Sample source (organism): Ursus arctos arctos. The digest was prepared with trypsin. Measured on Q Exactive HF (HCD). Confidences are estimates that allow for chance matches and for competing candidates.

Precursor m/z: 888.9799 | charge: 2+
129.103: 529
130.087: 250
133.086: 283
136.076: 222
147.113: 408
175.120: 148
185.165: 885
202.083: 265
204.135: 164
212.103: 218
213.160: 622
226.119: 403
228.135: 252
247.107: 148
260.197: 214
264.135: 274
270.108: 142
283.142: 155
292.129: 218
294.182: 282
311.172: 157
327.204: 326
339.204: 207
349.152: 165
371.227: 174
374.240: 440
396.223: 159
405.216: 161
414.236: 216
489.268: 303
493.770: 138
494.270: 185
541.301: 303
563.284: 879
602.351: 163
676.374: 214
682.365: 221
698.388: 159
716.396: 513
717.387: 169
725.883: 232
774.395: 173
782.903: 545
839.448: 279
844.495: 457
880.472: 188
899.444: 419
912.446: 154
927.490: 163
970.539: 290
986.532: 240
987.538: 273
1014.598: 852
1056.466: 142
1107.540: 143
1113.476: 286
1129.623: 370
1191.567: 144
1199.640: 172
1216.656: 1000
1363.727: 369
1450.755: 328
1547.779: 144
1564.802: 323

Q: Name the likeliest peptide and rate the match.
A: VLNSFSDGLKNLDNLK (prob. 99%)

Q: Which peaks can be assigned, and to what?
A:
m/z 1216.656: y11
m/z 185.165: a2
m/z 1014.598: y9
m/z 213.160: b2
m/z 782.903: y14 2+
m/z 129.103: y1-H2O
m/z 716.396: y6
m/z 844.495: y7
m/z 374.240: y3
m/z 147.113: y1
m/z 1129.623: y10
m/z 1363.727: y12
m/z 1450.755: y13
m/z 327.204: b3
m/z 1564.802: y14
m/z 489.268: y4
m/z 839.448: y15 2+
m/z 202.083: int(NS)
m/z 228.135: int(LN)
m/z 130.087: y1-NH3
m/z 725.883: y13 2+
m/z 682.365: y12 2+
m/z 414.236: b4
m/z 260.197: y2
m/z 880.472: precursor-NH3 2+
m/z 774.395: y14-NH3 2+
m/z 1199.640: y11-NH3
m/z 349.152: int(NSF)
m/z 602.351: y5
m/z 698.388: y6-H2O
m/z 396.223: b4-H2O
m/z 1547.779: y14-NH3

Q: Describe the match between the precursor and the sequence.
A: Theoretical m/z 888.9782; mass error +2.0 ppm.

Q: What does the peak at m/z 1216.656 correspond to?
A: The peak at m/z 1216.656 comes from y11, that is, the last 11 residues (SDGLKNLDNLK), charge 1+.

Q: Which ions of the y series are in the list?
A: y1, y2, y3, y4, y5, y6, y7, y9, y10, y11, y12, y13, y14 and y15.

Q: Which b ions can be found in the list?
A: b2, b3 and b4.